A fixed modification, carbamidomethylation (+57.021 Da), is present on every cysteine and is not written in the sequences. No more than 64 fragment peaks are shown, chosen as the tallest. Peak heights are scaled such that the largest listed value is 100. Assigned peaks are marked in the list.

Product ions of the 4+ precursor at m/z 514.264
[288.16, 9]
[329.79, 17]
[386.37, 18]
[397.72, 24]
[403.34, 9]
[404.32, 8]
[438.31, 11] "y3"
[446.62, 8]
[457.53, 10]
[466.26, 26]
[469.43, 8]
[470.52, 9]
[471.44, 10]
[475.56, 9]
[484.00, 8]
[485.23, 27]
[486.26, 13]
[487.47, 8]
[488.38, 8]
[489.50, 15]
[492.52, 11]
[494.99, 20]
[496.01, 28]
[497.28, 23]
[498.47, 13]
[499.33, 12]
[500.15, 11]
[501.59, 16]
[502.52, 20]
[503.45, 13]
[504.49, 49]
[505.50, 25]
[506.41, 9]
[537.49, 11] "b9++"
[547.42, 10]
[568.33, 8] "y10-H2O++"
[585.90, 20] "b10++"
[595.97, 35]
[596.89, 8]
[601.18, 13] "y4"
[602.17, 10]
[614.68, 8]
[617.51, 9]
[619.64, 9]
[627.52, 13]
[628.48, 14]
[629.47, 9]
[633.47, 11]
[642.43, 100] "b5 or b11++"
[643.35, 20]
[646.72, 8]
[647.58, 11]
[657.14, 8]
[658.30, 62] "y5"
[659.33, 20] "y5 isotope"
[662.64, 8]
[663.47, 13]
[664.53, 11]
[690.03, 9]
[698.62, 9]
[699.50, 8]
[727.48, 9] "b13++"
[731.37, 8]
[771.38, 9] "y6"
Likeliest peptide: LVEYHQMTAPLIGYYQK (confident)
PTMs: none; Formula: C96H144N22O26S; Explained intensity: 26%; Precursor neutral mass: 2053.027 Da; Residues whose order the peaks leave open: L1-A9, Y15-K17

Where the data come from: Digestion protease: trypsin. Which instrument? LTQ Orbitrap Velos. Fragment tolerance: 0.5 m/z.